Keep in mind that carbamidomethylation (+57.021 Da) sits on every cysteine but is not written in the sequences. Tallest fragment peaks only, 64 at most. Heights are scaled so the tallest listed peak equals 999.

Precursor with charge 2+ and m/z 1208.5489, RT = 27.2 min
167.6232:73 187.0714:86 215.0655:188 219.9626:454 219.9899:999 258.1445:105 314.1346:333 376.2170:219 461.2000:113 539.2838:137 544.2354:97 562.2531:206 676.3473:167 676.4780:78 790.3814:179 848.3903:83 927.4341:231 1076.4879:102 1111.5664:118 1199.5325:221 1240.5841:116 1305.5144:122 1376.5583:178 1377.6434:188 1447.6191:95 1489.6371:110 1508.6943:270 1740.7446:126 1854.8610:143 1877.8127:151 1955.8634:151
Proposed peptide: (+42.01)-GDVFTCSVMHEALHNHYTQK
Posterior probability: 0.90
Chemical formula: C104H154N30O33S2 | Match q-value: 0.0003 | Neutral mass: 2415.083 Da
Ion assignments: y(3) 376.2170; y(4) 539.2838; y(5) 676.3473; y(6) 790.3814; y(7) 927.4341; y(9) 1111.5664; y(10) 1240.5841; y(11) 1377.6434; y(12) 1508.6943; y(15) 1854.8610; y(16) 1955.8634; b(2) 215.0655; b(3) 314.1346; b(4) 461.2000; b(5) 562.2531; b(11) 1305.5144; b(12) 1376.5583; b(13) 1489.6371; b(15) 1740.7446; b(16) 1877.8127; y(2)-NH3 258.1445; b(5)-H2O 544.2354; a(2) 187.0714; precursor-H2O^2+ 1199.5325

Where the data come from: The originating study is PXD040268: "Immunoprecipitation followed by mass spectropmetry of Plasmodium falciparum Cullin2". Biological source: Plasmodium falciparum 3D7. Conditions of this sample: material: asexual blood-stage parasites (saponin-isolated); extract: anti-HA immunoprecipitate. Proteolysis was carried out with trypsin. Fragment spectra were generated by HCD and measured on Q Exactive HF.